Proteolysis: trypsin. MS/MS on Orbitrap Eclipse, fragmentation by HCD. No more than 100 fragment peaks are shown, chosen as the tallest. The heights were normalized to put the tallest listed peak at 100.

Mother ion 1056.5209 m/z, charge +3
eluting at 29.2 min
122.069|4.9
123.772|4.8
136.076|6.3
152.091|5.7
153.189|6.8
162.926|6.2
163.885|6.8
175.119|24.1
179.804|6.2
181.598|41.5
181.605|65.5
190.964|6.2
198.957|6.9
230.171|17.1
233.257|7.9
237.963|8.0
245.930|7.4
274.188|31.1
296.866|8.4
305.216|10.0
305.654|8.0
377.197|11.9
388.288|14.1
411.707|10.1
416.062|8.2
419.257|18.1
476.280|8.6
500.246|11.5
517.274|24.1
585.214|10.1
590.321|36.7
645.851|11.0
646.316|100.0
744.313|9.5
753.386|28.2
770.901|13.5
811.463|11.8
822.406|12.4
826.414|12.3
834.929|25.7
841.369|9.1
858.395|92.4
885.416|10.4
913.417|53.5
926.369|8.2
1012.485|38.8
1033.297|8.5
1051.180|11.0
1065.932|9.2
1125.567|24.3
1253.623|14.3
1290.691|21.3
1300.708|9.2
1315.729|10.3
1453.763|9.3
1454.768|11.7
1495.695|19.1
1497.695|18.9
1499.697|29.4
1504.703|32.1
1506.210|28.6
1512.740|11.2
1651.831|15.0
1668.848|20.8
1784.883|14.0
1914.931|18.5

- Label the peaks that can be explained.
  m/z 136.08: imm(Y)
m/z 175.12: y1
m/z 274.19: y2
m/z 305.22: whole tag
m/z 419.26: b1
m/z 476.28: b2
m/z 500.25: y4-NH3
m/z 517.27: y4
m/z 585.21: PDENE internal
m/z 590.32: b3
m/z 645.85: y8^2
m/z 646.32: y5
m/z 744.31: y6-NH3
m/z 753.39: b4
m/z 770.90: y10^2
m/z 811.46: QSYK[TMTpro] internal
m/z 826.41: y11-NH3^2
m/z 834.93: y11^2
m/z 841.37: y7-NH3
m/z 858.40: y7
m/z 885.42: a5
m/z 913.42: b5
m/z 1012.49: b6
m/z 1125.57: b7
m/z 1253.62: b8
m/z 1290.69: y8
m/z 1453.76: y9
m/z 1454.77: y9 13C
m/z 1499.70: b10
m/z 1651.83: y11-NH3
m/z 1668.85: y11
m/z 1914.93: y13

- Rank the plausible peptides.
  [TMTpro]-NGNYC[Carbamidomethyl]VLQMDQSYK[TMTpro]PDENEVR
Assignment confidence: very strong

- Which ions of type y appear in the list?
  y1, y2, y4, y5, y7, y8, y9, y10, y11 and y13.